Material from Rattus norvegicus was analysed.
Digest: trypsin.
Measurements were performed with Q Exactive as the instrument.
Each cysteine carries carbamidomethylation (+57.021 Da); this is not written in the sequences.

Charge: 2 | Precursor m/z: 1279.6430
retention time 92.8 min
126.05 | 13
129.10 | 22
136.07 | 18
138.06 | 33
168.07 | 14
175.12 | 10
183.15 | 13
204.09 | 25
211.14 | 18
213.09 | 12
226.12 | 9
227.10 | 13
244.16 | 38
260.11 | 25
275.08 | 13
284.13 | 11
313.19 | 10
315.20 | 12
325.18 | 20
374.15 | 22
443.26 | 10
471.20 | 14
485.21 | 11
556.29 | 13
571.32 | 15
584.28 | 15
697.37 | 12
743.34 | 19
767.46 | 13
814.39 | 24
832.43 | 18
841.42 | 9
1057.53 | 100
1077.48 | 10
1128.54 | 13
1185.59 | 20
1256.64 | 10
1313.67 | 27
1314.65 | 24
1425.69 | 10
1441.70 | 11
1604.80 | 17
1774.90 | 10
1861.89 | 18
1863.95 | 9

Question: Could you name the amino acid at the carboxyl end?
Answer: It is lysine (K).

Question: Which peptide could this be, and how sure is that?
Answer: VCNPIISGLYQGAGAPGAGGFGAQAPK
Assignment confidence: confident

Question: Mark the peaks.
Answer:
y1-H2O: 129.10
imm Y: 136.07
int(PI-CO): 183.15
int(PI): 211.14
int(GAP): 226.12
y2: 244.16
b2: 260.11
int(CN): 275.08
y3: 315.20
int(NPI): 325.18
b3: 374.15
y4: 443.26
b4: 471.20
int(CNPI): 485.21
a5: 556.29
y6: 571.32
b5: 584.28
b6: 697.37
y9: 832.43
b8: 841.42
y12: 1057.53
y14: 1185.59
y15: 1256.64
y16: 1313.67
y17: 1441.70
y18: 1604.80
y20: 1774.90
y21: 1861.89

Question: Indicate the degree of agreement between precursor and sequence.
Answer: Computed m/z 1279.6446, giving -1.3 ppm error.

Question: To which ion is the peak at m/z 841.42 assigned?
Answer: The peak at m/z 841.42 is b8: the first 8 residues (VCNPIISG), charge 1+.

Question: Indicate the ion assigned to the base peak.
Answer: m/z 1057.53 represents y12, namely the last 12 residues (PGAGGFGAQAPK), charge 1+.